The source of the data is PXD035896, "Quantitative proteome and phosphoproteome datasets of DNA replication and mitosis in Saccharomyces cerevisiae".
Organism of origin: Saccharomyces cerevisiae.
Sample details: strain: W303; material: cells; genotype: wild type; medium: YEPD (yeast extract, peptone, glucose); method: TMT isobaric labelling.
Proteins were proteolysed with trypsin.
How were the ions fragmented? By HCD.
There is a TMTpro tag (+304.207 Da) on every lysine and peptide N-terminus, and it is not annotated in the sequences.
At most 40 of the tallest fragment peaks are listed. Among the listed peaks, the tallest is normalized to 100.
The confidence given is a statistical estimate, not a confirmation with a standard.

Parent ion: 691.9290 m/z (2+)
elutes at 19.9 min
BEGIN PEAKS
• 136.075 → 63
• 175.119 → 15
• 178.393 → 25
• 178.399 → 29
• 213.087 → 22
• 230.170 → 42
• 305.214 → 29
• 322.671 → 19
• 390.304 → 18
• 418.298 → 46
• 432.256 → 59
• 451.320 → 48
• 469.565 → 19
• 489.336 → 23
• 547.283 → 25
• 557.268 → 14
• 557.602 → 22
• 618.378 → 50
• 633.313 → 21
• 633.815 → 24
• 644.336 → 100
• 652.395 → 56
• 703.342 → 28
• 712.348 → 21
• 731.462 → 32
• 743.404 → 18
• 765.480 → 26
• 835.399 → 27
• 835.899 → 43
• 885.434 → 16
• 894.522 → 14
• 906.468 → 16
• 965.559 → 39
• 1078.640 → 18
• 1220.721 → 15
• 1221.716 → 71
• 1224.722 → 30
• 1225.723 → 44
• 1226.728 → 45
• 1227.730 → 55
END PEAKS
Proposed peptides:
1. LAEIGGSK 0.99
Calculated mass: 1381.8426 Da
Error: +0.6 ppm
Backbone bonds with an ion: 5 of 7
Protein: Orotate phosphoribosyltransferase 1 (URA5, P13298)
Position in protein: 89-96
Organism: Saccharomyces cerevisiae
Observed mass: 1381.843 Da
Order not shown by the fragments: G5-S7
Assignments:
652.395 → y4
618.378 → b3
451.320 → y1
418.298 → b1
965.559 → y7
731.462 → b4
305.214 → intact tag
765.480 → y5
489.336 → b2
390.304 → a1
894.522 → y6